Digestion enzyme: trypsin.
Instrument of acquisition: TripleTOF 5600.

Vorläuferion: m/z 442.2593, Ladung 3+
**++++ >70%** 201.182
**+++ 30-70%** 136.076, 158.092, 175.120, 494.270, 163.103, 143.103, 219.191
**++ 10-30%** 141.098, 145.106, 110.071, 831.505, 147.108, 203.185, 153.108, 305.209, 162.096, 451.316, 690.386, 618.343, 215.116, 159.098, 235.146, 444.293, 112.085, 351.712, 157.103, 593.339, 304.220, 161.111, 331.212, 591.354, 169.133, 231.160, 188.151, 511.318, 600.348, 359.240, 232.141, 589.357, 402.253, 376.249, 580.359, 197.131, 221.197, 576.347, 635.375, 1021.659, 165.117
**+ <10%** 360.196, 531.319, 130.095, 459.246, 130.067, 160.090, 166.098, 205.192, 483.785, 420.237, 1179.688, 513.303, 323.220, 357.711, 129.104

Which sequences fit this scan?
1. [iTRAQ8plex]-RSSPVYVGR (0.99)

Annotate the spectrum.
175.12 (y(1)), 232.14 (y(2)), 331.21 (y(3)), 494.27 (y(4)), 593.34 (y(5)), 690.39 (y(6)), 231.16 (b(1)(2+)), 635.38 (b(3)), 831.51 (b(5)), 158.09 (y(1)-17), 215.12 (y(2)-17), 531.32 (b(2)-17), 618.34 (b(3)-17), 357.71 (b(4)-18(2+)), 112.09 (imm R-17), 136.08 (imm Y)

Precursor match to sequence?
Since the calculated m/z is 442.2595, the error works out to -0.4 ppm.

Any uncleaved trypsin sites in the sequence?
1; cleavage was missed after R1.

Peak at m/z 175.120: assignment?
The peak at m/z 175.120 comes from y(1), that is, the last residue (R), charge 1+.